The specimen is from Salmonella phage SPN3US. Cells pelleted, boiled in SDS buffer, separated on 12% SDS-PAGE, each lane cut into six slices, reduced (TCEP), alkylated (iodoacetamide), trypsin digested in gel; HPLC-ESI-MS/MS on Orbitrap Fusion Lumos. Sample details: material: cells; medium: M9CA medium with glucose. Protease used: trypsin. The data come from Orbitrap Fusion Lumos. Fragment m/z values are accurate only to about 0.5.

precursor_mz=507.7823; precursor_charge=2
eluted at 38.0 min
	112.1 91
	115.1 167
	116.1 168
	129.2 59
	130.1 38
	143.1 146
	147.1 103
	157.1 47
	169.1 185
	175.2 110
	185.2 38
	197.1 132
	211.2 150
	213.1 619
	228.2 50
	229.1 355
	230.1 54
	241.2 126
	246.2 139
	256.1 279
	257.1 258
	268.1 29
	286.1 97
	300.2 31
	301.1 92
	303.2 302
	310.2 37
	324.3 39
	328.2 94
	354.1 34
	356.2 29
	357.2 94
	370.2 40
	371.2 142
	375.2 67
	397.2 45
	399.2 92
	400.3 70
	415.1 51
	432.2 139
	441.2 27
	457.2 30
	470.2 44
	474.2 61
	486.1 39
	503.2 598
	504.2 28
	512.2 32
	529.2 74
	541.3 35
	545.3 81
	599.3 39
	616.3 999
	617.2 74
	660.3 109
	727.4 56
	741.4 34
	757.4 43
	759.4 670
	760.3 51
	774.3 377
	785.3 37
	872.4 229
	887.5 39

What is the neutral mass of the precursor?
1013.550 Da, from (m/z − 1.00728) × 2.

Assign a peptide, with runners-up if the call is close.
AALE(me)LAEQR
How sure: 0.90

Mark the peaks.
y5 (616.3) | y6 (759.4) | y4 (503.2) | y2 (303.2) | b3 (256.1) | y7 (872.4) | a2 (115.1) | b2 (143.1) | a4 or y6-H2O²⁺ (371.2) | y3 (432.2) | y1 (175.2) | y2-NH3 (286.1) | b4 (399.2) | y5+i (617.2) | y3-NH3 (415.1) | y6+i (760.3) | a3 (228.2) | y1-H2O (157.1) | y5-NH3 (599.3) | y4-NH3 (486.1) | y6-H2O (741.4) | b5 (512.2) | y4+i (504.2)